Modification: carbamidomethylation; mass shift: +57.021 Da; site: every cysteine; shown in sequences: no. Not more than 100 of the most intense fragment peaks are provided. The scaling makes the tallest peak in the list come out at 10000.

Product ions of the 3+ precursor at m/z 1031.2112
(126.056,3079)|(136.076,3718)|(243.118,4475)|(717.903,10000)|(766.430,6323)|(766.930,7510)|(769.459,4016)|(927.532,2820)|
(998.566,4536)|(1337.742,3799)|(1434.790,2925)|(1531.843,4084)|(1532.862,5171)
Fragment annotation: 769.46 -> y7; 927.53 -> y9 +TG; 998.57 -> y10 +A; 1337.74 -> y13 +PLE; 1434.79 -> y14 +P; 717.90 -> y14++; 1531.84 -> y15 +P; 766.43 -> y15++; 766.93 -> y15++ 13C
Proposed peptide: ELTLEDLEVTGTMQPPPLEATGPPLSSLR
Probability: 60%
Neutral mass: 3090.612 Da

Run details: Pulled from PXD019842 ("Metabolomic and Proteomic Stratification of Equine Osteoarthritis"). The sample comes from Equus caballus. Experimental condition: material: synovial fluid; extract: ProteoMiner depleted. Cleaved with trypsin. Which instrument? Q Exactive.